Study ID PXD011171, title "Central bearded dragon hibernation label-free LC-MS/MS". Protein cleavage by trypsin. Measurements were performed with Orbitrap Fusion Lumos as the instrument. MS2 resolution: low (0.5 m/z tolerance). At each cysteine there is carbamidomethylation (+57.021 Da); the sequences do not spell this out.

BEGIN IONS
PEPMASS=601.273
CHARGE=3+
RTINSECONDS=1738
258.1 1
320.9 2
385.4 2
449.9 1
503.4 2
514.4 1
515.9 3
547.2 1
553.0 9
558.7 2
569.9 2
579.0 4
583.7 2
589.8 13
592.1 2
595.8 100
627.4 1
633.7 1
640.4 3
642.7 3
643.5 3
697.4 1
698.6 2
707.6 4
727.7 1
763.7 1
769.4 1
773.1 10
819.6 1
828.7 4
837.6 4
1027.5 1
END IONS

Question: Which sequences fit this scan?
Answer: QEMEKEEEEHAREK [99%]

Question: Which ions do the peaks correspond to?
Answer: 503.4 is y4 | 640.4 is y5 | 1027.5 is y8 | 579.0 is y9++ | 642.7 is y10++ | 707.6 is y11++ | 773.1 is y12++ | 515.9 is y12+++ | 837.6 is y13++

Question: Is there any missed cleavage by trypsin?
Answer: Number missed: 2, directly after K5 and R12.